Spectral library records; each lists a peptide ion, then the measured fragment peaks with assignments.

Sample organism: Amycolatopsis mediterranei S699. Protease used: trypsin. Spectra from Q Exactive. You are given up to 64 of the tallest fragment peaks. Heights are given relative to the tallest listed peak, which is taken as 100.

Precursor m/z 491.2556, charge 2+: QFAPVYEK
70.066   56 "imm. P"
72.081   39 "imm. V"
74.060   3
84.045   21 "imm. E-H2O"
84.081   33 "imm. K-NH3"
86.097   24
101.071   14 "a1"
102.055   20 "imm. E"
110.071   8
120.081   21 "imm. F"
129.102   44 "y1-H2O"
130.086   28 "y1-NH3"
136.075   31 "imm. Y"
141.102   7 "internal AP-CO"
147.113   53 "y1"
169.096   8 "internal AP"
169.133   30 "internal PV-CO"
175.120   10
178.053   13
197.128   23 "internal PV"
208.622   6
208.643   3
210.025   8
230.128   33
231.112   59
235.144   3
240.133   7
248.138   27 "a2"
258.117   21
258.149   23
259.106   16 "b2-NH3"
265.117   6 "internal YE-CO"
268.164   8 "internal APV"
272.122   4
276.158   23 "y2"
293.112   11 "internal YE"
318.173   84 "y5++"
318.215   4
329.160   29 "b3-H2O"
330.146   7 "b3-NH3"
347.170   8 "b3"
353.690   3 "y6++"
360.191   13 "internal PVY"
426.210   7 "b4-H2O"
427.197   3 "b4-NH3"
439.218   66 "y3"
461.236   6
473.246   3
482.249   85 "parent-H2O++"
489.233   20 "internal PVYE"
497.288   10
498.266   3
525.281   34 "b5-H2O"
526.277   7
538.286   27 "y4"
560.266   8
617.322   3 "y5-H2O"
635.338   100 "y5"
660.348   8
688.348   29 "b6-H2O"
706.375   48 "y6"
789.384   3
817.383   13 "b7-H2O"
853.430   7
Conf.: very strong

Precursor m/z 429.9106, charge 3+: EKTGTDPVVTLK
110.072   16
116.071   16
129.103   100 "y1-H2O"
130.087   42 "y1-NH3"
131.082   18
136.076   11
143.118   49
147.113   55 "y1"
154.087   74
157.134   15
169.134   49
171.113   11
172.097   19
173.130   12
175.119   16
178.054   65
185.165   74
187.144   16
197.129   58
201.123   12
210.024   16
213.159   13
240.135   41 "b2-H2O"
242.661   49
244.166   41
260.197   16 "y2"
288.192   39
296.197   12 "internal PVV"
328.723   47 "y6++"
361.246   53 "y3"
460.312   93 "y4"
481.243   46
502.726   16
559.379   45 "y5"
578.256   19
588.372   38
614.277   42 "b6-H2O"
632.290   17 "b6"
646.378   69
656.436   50 "y6"
745.438   18
Conf.: very strong